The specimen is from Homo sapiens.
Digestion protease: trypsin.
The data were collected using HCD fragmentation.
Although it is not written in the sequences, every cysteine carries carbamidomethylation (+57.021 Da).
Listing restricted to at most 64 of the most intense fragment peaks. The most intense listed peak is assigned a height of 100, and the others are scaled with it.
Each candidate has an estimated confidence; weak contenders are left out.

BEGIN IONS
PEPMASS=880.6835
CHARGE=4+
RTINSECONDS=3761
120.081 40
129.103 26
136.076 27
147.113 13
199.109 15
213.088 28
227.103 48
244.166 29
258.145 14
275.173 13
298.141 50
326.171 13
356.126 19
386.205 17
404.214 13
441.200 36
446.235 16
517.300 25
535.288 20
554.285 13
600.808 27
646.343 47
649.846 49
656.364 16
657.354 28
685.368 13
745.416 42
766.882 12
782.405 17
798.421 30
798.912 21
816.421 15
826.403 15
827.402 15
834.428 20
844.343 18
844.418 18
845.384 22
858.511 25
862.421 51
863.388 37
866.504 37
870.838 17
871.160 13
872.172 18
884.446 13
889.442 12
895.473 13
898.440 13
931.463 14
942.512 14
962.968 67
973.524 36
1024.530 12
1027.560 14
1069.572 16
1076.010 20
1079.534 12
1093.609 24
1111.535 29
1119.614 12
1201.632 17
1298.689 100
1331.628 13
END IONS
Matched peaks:
147.11,y1
275.17,y2
404.21,y3
517.30,y4
646.34,y5
745.42,y6
973.52,y8
1201.63,y10
1298.69,y11
649.85,y11++
685.37,y12++
798.42,y14++
1069.57,b10
535.29,b10++
600.81,b11++
657.35,b12++
898.44,b16++
962.97,b17++
1076.01,b19++
1111.54,b20++
1331.63,b24++
129.10,y1-H2O
258.15,y2-NH3
386.21,y3-H2O
895.47,b8-H2O
816.42,b15-NH3++
889.44,b16-H2O++
199.11,int. EP-CO
213.09,int. PD
227.10,int. EP
298.14,int. PEA
326.17,int. PDL
441.20,int. PDLD
554.29,int. PDLDL
120.08,imm F
Likeliest peptide: KAERDELAGVMIFSTM[Oxidation]EPEAPDLDLVEIEQK (probable)
Modified residues: oxidation on M16 | Molecular formula: C152H247N37O54S2 | Mass error: -3.2 ppm | Matched intensity: 63% | Source protein: Sorting nexin-9 (SNX9, Q9Y5X1) | Taxon: Homo sapiens | Measured neutral mass: 3518.705 Da | Stretches of unproven order: K1-V10, F13-M16, P18-E19, D22-L23